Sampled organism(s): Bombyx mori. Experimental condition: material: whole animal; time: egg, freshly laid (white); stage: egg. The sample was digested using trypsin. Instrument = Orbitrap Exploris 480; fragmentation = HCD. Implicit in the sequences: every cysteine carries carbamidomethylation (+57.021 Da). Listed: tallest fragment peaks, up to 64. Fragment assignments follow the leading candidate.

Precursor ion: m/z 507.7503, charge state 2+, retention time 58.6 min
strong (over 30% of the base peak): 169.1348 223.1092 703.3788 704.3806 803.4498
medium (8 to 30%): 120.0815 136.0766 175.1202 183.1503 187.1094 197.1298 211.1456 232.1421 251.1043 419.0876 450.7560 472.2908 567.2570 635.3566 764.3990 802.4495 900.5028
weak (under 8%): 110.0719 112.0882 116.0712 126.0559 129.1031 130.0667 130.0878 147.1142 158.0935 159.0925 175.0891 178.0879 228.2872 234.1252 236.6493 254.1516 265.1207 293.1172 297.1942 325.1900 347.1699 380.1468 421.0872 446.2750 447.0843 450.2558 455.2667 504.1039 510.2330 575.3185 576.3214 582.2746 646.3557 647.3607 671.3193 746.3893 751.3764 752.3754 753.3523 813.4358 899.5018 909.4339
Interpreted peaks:
y1+ +R: 175.1202
y4+ +PLS: 472.2908
y4++: 236.6493
y5+ +Y: 635.3566
y6+ +E: 764.3990
b2+ +SY: 251.1043
b3+ +E: 380.1468
b6+ +YPL: 753.3523
y1-NH3+: 158.0935
y4-NH3+: 455.2667
y6-H2O+: 746.3893
a2+: 223.1092
imm. R-NH3: 112.0882
imm. Y: 136.0766
Proposed peptide: SYEYPLSR
ID confidence: 99%
Next best: none
Modified residues: none
Calculated mass: 1013.4818 Da
Mass error: +4.2 ppm
Share of listed intensity explained: 26%
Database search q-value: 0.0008
Precursor neutral mass: 1013.486 Da
Probably co-isolated: IPVGAETLGR (2+), giving b2+ 211.1456, y2+ 232.1421, y4+ 446.2750, y5+ 575.3185, y6+ 646.3557, y7+ 703.3788, y8+ 802.4495, y9+ 899.5018